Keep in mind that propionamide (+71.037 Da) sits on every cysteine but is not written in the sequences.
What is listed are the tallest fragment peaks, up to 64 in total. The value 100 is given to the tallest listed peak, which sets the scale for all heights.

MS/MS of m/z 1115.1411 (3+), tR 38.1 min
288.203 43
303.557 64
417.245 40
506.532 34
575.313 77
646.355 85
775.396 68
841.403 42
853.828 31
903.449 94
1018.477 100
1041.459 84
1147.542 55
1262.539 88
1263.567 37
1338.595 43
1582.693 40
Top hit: TAM[+15.9949]STPHVAEPAENEQDEQDEN[+0.9840]GAEASAELR
ID confidence: probable, 85%
Calculated monoisotopic mass: 3342.4066 Da; Intensity explained: 80%; Backbone bonds with an ion: 12 of 30; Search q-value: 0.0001
Explained peaks: 288.20: y2; 417.25: y3; 575.31: y5; 646.36: y6; 775.40: y7; 903.45: y9; 1018.48: y10; 1147.54: y11; 1262.54: y12; 841.40: b8; 1041.46: b10; 1338.60: b13

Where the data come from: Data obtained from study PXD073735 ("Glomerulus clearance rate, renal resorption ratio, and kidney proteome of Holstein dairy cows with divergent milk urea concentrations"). Sample origin: Bos taurus. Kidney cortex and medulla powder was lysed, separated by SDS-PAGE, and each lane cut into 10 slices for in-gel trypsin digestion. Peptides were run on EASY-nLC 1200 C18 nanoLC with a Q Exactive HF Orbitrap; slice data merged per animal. Sample details: strain: German Holstein; material: kidney cortex and medulla; medium: total mixed ration, 15% crude protein. Digestion: trypsin. Instrument: Q Exactive HF.